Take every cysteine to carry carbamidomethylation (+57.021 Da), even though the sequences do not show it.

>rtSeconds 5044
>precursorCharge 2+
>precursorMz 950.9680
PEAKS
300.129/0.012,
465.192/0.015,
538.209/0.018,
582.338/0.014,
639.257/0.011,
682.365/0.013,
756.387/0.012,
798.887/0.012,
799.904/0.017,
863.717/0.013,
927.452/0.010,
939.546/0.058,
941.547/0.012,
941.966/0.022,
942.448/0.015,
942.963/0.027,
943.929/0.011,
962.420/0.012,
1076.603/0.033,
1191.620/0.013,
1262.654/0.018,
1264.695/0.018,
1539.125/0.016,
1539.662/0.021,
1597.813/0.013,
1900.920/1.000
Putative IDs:
* SSESFTADHPFLFFIR, probability 0.90
PTMs: none | Theoretical neutral mass: 1899.9155 Da | Error: +3.1 ppm | Bonds covered: 7 of 15 | Precursor neutral mass: 1899.921 Da
Identified fragments:
m/z 582.338: y4
m/z 939.546: y7
m/z 1076.603: y8
m/z 1191.620: y9
m/z 1262.654: y10
m/z 682.365: y11^2
m/z 1597.813: y13
m/z 538.209: b5
m/z 639.257: b6
m/z 941.966: precursor-18^2
m/z 942.448: precursor-17^2
m/z 1900.920: precursor

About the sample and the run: The sample was digested using trypsin. Instrument = timsTOF Pro.